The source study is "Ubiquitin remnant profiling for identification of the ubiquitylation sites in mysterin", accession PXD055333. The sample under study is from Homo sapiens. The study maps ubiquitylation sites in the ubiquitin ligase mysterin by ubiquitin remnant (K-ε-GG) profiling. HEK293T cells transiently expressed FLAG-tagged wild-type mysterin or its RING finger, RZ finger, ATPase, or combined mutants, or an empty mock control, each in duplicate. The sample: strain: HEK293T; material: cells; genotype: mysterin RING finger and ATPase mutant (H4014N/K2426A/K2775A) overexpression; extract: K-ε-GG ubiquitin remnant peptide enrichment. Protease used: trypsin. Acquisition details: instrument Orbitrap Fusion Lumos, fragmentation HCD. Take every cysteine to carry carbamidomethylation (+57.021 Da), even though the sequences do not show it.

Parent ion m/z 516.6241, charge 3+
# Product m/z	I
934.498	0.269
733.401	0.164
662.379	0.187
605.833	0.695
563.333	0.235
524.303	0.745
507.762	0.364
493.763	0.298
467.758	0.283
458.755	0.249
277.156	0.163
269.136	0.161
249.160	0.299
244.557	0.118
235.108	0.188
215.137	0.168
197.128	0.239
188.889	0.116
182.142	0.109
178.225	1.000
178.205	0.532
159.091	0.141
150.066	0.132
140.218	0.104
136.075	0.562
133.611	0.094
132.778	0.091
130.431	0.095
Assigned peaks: 563.333 [y4], 934.498 [y6], 467.758 [y6^2], 524.303 [y7^2], 605.833 [y8^2], 662.379 [y9^2], 458.755 [y6-18^2], 197.128 [a2], 249.160 [internal-LY-28], 277.156 [internal-LY], 136.075 [imm(Y)]
Likeliest peptide: [Gln->pyro-Glu]-QLLYLEK[GG]YRPK
Match confidence: more likely than not, 80%
Close rivals: [Gln->pyro-Glu]-QLLYLEKYRPK[GG] - less likely, 20%
Too few site-determining ions to place the modification firmly.